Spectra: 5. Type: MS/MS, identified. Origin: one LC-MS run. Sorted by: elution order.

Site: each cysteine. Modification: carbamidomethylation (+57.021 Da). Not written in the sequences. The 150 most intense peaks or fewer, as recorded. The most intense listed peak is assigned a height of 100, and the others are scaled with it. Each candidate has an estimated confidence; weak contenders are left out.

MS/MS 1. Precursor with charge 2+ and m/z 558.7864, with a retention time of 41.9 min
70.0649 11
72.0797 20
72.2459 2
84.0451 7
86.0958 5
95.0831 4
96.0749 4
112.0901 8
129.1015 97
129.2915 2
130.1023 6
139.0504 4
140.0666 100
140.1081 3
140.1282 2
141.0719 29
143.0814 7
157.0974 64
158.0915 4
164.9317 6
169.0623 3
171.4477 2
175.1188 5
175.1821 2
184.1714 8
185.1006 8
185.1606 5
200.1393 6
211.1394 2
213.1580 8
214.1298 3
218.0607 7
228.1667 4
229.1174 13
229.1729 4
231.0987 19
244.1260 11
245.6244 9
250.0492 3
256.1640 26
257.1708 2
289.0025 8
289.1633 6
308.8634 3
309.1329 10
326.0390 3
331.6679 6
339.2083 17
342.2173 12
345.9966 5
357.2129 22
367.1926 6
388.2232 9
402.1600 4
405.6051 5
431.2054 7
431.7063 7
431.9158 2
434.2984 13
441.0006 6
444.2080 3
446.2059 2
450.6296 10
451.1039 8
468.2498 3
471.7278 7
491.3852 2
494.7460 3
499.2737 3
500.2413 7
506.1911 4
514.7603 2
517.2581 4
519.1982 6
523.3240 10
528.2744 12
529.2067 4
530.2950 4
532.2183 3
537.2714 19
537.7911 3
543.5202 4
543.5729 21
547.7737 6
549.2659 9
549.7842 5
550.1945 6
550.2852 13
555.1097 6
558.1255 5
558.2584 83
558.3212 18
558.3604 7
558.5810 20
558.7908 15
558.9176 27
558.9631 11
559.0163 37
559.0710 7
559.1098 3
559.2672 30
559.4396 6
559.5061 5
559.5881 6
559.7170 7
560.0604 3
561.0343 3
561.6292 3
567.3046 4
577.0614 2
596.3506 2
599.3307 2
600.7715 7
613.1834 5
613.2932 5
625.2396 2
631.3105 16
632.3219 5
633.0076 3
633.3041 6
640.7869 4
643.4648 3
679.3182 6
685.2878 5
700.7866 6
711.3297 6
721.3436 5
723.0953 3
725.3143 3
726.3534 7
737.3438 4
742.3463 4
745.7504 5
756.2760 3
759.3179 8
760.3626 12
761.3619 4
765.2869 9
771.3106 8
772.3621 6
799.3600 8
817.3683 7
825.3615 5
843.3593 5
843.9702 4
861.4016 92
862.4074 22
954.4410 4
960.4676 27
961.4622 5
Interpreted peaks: y1 +R 175.1188, y3 +NV 388.2232, y5 +NE 631.3105, y6 +E 760.3626, y7 +T 861.4016, y7^2+ 431.2054, y8 +V 960.4676, b1 +[Carbamyl]-L 157.0974, b2 +V 256.1640, b3 +T 357.2129, y1-NH3 158.0915, y4-NH3 500.2413, y5-H2O 613.2932, y6-H2O 742.3463, y8-H2O^2+ 471.7278, b3-H2O 339.2083, b4-H2O 468.2498, b6-H2O 711.3297, b7-H2O 825.3615, a1 129.1015, a2 228.1667, precursor-H2O^2+ 549.7842, int TE 231.0987, int VTEN 444.2080, immonium V 72.0797, immonium E-H2O 84.0451, immonium L/I 86.0958, y7^2+ isotope 431.7063, y6 isotope 761.3619, y7 isotope 862.4074
Candidate sequences:
1. [Carbamyl]-LVTENENVR, probability 85%

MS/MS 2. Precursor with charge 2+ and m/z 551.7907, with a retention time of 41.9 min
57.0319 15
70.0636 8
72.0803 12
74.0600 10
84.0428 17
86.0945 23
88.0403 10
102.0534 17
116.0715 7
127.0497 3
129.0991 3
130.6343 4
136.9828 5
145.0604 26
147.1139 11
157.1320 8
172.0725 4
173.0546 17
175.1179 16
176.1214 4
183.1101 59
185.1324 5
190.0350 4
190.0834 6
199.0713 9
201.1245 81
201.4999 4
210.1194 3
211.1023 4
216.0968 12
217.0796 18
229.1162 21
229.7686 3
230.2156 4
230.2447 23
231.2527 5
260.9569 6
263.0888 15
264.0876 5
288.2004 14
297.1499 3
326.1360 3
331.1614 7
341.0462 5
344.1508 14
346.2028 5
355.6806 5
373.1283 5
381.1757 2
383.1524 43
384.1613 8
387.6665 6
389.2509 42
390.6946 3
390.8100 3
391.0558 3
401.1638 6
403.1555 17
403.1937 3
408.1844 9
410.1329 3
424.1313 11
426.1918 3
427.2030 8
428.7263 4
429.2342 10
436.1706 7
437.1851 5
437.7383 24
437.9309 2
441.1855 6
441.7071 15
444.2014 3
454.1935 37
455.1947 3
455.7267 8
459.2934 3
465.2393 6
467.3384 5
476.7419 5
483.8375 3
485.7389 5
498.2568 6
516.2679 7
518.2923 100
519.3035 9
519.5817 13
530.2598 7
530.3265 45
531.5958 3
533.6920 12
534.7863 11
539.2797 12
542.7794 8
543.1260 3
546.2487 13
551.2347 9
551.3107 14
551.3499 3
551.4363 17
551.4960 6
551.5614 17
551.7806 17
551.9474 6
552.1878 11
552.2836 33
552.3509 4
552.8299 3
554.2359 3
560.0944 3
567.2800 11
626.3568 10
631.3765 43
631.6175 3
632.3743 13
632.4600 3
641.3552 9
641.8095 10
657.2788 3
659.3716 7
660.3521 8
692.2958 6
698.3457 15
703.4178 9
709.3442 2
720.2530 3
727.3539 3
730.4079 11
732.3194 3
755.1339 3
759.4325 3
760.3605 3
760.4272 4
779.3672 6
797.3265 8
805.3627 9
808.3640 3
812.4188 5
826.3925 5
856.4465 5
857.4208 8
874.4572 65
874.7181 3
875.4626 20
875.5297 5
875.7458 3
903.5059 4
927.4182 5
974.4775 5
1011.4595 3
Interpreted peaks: y1 +R 175.1179, y2 +I 288.2004, y3 +T 389.2509, y4 +E 518.2923, y5 +L 631.3765, y7 +GA 759.4325, y8 +N[Deamidated] 874.4572, y8^2+ 437.7383, b2 +EV 229.1162, b3 +N[Deamidated] 344.1508, b4 +G 401.1638, y8-H2O 856.4465, y8-NH3 857.4208, y8-H2O^2+ 428.7263, b3-H2O 326.1360, b4-H2O 383.1524, b5-H2O 454.1935, b6-H2O 567.2800, a1 102.0534, a2 201.1245, precursor-H2O^2+ 542.7794, int N[Deamidated]G-CO 145.0604, int N[Deamidated]G 173.0546, immonium V 72.0803, immonium T 74.0600, immonium E-H2O 84.0428, immonium L/I 86.0945, y1 isotope 176.1214, b5-H2O isotope 455.1947, y5 isotope 632.3743, y8 isotope 875.4626
Candidate sequences:
1. EVN[Deamidated]GALETIR, probability 98%

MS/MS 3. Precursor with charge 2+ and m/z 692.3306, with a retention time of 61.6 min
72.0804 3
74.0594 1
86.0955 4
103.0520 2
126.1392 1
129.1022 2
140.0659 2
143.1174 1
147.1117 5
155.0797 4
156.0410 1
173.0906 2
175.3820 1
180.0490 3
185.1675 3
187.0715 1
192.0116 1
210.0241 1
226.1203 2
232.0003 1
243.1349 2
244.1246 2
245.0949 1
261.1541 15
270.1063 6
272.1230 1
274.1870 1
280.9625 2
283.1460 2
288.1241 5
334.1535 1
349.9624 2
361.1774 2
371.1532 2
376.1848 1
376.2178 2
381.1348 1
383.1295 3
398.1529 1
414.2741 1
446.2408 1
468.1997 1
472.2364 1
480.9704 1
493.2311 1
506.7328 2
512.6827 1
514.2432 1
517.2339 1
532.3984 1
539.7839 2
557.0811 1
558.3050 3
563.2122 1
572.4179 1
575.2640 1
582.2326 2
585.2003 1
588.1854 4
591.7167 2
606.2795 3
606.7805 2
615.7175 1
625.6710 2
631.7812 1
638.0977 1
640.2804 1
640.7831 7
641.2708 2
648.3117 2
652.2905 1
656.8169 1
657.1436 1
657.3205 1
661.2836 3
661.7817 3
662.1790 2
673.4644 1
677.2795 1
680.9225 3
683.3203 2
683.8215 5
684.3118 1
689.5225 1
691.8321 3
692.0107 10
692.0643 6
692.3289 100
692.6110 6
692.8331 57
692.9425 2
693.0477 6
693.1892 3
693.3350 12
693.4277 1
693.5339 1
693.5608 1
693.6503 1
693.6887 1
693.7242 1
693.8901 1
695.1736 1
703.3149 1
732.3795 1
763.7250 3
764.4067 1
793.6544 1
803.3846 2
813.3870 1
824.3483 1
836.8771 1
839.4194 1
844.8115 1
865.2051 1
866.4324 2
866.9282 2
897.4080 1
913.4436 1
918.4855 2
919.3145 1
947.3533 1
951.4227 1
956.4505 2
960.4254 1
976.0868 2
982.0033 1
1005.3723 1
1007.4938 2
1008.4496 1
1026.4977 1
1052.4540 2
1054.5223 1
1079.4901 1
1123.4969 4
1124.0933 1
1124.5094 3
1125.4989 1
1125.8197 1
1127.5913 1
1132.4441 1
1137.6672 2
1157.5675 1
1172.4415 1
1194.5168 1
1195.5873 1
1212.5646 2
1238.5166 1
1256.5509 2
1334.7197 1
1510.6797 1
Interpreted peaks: y1 +K 147.1117, y2 +N 261.1541, y7 839.4194, y10^2+ +DAW 606.2795, y11^2+ +T 656.8169, b2 +AT 173.0906, b10 1123.4969, y1-H2O 129.1022, y2-NH3 244.1246, y3-NH3 381.1348, y4-H2O 493.2311, y8-H2O 1007.4938, y10-NH3 1194.5168, b2-H2O 155.0797, b3-H2O 270.1063, precursor-H2O^2+ 683.3203, precursor-NH3^2+ 683.8215, precursor^2+ 692.3289, immonium V 72.0804, immonium T 74.0594, immonium L/I 86.0955, y10^2+ isotope 606.7805, y11^2+ isotope 657.3205, precursor^2+ isotope 692.8331, b10 isotope 1124.5094
Candidate sequences:
1. ATDAWQTVLDNK and a sodium ion in place of a proton (+21.982 Da), position not fixed by the fragments, probability 90%

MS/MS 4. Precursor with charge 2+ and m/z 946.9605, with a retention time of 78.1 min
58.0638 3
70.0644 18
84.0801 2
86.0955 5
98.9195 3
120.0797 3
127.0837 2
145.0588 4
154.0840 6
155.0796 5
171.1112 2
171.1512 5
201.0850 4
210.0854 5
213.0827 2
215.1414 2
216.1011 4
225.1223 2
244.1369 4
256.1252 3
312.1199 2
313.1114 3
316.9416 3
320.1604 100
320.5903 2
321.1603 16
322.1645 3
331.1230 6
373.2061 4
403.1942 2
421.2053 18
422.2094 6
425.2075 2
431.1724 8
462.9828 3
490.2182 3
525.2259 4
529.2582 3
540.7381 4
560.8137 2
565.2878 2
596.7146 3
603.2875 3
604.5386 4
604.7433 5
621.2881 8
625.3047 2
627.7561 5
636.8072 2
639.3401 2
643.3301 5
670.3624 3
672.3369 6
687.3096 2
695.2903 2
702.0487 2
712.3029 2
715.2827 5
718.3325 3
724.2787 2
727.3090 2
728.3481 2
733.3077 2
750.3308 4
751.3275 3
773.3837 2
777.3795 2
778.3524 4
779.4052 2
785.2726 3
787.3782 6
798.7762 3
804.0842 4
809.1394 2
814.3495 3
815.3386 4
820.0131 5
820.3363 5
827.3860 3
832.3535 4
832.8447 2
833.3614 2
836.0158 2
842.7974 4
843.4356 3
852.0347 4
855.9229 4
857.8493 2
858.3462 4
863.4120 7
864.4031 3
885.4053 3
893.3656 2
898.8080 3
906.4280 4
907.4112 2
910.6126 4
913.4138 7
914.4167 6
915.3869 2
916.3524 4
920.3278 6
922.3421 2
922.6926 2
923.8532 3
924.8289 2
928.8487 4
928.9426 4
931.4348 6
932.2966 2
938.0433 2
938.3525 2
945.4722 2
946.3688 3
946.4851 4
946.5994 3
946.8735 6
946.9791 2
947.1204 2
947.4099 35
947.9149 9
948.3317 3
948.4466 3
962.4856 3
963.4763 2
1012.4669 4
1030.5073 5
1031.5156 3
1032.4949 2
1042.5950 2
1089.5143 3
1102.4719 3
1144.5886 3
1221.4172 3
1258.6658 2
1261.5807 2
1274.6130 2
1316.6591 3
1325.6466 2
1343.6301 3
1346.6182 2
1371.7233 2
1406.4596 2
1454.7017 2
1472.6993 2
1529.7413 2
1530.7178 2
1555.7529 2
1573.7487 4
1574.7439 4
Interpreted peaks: y3 +PGF 320.1604, y4 +T 421.2053, y6 +AE 621.2881, y7 +E 750.3308, y8 +L 863.4120, y9 +V 962.4856, b5 529.2582, b8 +SDT 832.3535, b9 +V 931.4348, b10 +V 1030.5073, b14 1472.6993, b15 +T 1573.7487, y4-H2O 403.1942, y6-H2O 603.2875, y11-H2O 1144.5886, y13-H2O 1346.6182, b4-NH3 425.2075, b8-H2O 814.3495, b8-NH3 815.3386, b9-H2O 913.4138, b13-H2O 1325.6466, b14-H2O 1454.7017, b15-H2O 1555.7529, a2 171.1512, int PG 155.0796, int EA 201.0850, int NES-H2O 313.1114, int NES 331.1230, immonium P 70.0644, immonium L/I 86.0955, immonium F 120.0797, y3 isotope 321.1603, y3 2nd isotope 322.1645, y4 isotope 422.2094, y7 isotope 751.3275, b8 isotope 833.3614, b9-H2O isotope 914.4167, b10 isotope 1031.5156, b15 isotope 1574.7439
Candidate sequences:
1. VVNESSDTVVLEAETPGF, probability 90%

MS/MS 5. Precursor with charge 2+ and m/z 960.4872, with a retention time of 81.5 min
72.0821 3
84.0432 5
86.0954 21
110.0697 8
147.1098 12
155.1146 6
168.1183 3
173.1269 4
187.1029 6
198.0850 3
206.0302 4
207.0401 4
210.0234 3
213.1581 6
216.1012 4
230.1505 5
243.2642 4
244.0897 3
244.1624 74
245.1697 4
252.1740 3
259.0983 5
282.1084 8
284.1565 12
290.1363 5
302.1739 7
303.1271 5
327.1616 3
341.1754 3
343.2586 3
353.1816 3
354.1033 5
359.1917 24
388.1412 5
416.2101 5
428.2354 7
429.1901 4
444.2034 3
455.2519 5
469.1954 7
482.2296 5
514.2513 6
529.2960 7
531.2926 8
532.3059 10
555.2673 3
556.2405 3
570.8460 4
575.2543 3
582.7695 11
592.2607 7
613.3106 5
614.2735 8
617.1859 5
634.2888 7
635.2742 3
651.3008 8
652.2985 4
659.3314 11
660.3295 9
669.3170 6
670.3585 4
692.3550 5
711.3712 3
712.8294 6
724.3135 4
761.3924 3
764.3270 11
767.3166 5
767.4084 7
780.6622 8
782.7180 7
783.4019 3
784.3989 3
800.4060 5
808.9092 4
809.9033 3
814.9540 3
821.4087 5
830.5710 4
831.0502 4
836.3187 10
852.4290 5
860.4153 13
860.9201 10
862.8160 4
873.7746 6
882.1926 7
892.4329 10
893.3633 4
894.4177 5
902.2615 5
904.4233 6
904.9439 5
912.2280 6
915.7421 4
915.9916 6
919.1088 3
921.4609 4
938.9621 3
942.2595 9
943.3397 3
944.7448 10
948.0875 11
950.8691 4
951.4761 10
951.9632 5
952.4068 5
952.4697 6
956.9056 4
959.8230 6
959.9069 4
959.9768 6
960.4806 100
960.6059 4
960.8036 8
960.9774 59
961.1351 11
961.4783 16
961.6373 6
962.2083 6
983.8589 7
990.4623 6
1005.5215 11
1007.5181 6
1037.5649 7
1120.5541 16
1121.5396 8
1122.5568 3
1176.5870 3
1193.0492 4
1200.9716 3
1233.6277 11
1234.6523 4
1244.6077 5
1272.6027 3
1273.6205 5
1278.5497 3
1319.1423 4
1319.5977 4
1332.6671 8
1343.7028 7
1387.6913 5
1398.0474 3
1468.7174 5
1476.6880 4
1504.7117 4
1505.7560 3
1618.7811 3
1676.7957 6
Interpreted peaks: y1 +K 147.1098, y2 +P 244.1624, y3 +D 359.1917, y5 +GI 529.2960, y6 +Y 692.3550, y8 +EA 892.4329, y9 +L 1005.5215, y10 +D 1120.5541, y11 +I 1233.6277, y15 1618.7811, y16^2+ +T 860.4153, b3 +LST 302.1739, b4 +N 416.2101, b8 800.4060, b16 1676.7957, y3-H2O 341.1754, y4-NH3 455.2519, b3-H2O 284.1565, b7-H2O 669.3170, a2 173.1269, precursor-H2O^2+ 951.4761, precursor-NH3^2+ 951.9632, precursor^2+ 960.4806, int STN 303.1271, int TNN[Deamidated]G 388.1412, immonium V 72.0821, immonium E-H2O 84.0432, immonium L/I 86.0954, y16^2+ isotope 860.9201, precursor-NH3^2+ isotope 952.4697, precursor^2+ isotope 960.9774, precursor^2+ 2nd isotope 961.4783
Candidate sequences:
1. LSTNN[Deamidated]GVIDLEAYGIDPK, probability 95%

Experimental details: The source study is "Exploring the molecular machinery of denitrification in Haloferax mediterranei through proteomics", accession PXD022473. The biological material was derived from Haloferax mediterranei ATCC 33500. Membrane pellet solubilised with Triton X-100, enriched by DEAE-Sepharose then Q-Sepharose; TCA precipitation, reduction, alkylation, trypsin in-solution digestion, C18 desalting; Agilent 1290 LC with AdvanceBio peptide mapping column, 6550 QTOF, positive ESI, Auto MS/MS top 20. Experimental condition: strain: R-4 (ATCC 33500); material: membrane fraction (detergent micelles); genotype: wild type; treatment: anaerobic with 50 mM nitrate (denitrifying); time: 6 days anaerobic incubation; medium: 20% salt water with 0.5% yeast extract; extract: Triton X-100 solubilised membrane proteins; method: reversed-phase peptide LC, positive ESI QTOF, Auto MS/MS. Proteolytic enzyme: trypsin. Precursor fragmentation: CID.